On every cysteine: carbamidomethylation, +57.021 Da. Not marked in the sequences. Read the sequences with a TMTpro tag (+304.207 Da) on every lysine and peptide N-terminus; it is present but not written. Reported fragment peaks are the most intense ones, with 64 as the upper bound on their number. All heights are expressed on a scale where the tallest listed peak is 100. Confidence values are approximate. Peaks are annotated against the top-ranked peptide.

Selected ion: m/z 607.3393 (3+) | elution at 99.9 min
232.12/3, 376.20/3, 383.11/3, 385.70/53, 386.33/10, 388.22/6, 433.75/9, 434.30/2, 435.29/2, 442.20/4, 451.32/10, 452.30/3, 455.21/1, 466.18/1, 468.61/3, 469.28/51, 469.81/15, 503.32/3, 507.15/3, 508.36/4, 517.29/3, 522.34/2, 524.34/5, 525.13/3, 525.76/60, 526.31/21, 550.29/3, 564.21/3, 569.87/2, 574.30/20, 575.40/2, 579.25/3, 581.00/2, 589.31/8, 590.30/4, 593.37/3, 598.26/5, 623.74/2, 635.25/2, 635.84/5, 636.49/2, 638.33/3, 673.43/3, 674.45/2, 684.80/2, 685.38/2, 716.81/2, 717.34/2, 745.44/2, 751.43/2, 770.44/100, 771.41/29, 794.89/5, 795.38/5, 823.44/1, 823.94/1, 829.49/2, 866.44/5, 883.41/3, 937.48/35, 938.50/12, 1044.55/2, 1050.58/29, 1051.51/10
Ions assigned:
232.12  y2
385.70  y8(2+)
388.22  y4
442.20  y9(2+)
517.29  y5
525.76  b6(2+)
574.30  y6
575.40  y6 M+1
638.33  b2
673.43  y7
674.45  y7 M+1
751.43  b3
770.44  y8
771.41  y8 M+1
794.89  b12(2+)
866.44  b4
883.41  y9
937.48  b5
938.50  b5 M+1
1050.58  b6
1051.51  b6 M+1
Peptide: FWLDALPVGEGVGR, 99%
Molecular formula: C79[13C]7H131N19[15N]2O22
Monoisotopic mass: 1818.9953 Da
Intensity explained: 64%
Bond coverage: 10 of 13
Organism: Streptomyces formicae
Precursor neutral mass: 1818.996 Da
Order not fixed by the main ion series: F1-W2, G11-V12, G13-R14

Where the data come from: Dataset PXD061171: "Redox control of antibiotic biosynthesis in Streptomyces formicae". The sample was obtained from Streptomyces formicae. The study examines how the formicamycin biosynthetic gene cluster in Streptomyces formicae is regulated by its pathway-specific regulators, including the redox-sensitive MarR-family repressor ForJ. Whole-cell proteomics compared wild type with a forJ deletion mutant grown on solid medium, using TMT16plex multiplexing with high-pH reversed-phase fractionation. The peptides come from proteins digested with trypsin. Instrument used: Orbitrap Eclipse. Fragmentation used: CID. The fragment scans are low resolution (about ±0.5 m/z).